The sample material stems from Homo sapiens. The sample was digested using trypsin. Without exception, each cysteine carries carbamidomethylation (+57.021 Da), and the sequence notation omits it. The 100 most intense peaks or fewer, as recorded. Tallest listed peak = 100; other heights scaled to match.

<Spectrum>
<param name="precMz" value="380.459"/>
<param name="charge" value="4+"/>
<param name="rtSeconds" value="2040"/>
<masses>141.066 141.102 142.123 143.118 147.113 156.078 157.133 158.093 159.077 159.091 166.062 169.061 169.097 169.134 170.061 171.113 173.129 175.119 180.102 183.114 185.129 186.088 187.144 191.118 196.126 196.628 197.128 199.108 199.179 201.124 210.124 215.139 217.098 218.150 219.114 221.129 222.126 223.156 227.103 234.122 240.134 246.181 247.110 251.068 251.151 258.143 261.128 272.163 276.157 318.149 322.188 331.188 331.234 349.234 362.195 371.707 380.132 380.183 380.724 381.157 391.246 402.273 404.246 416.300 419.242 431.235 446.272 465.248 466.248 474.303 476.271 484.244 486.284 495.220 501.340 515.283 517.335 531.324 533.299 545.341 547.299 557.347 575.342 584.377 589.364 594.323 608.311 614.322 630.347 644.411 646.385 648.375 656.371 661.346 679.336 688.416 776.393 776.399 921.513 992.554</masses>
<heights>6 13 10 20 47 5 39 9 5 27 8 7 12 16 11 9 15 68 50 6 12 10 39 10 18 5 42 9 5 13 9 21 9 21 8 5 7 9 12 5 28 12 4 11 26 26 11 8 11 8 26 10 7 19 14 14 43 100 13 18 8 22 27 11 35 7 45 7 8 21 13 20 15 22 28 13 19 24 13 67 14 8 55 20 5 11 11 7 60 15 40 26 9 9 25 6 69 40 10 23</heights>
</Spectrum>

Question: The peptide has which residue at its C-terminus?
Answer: Lysine, symbol K.

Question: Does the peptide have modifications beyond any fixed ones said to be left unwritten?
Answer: No.

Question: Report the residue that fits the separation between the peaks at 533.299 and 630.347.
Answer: Observed 97.048, residue mass 97.053, matched to proline (P).

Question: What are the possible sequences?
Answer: PALHIEDLPEKEK
Confidence: 0.99
Other possibilities: none

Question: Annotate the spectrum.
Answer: 141.102 (a2) | 147.113 (y1) | 169.097 (b2) | 210.124 (b4 2+) | 258.143 (y2-H2O) | 276.157 (y2) | 322.188 (b6-H2O 2+) | 331.188 (b6 2+) | 391.246 (a4) | 404.246 (y3) | 419.242 (b4) | 515.283 (y4-H2O) | 533.299 (y4) | 630.347 (y5) | 776.393 (b7)
Looks chimeric with: LM(ox)VALAK (2+), giving 218.150 (y2) | 261.128 (b2) | 331.234 (y3) | 402.273 (y4) | 431.235 (b4) | 501.340 (y5) | 648.375 (y6)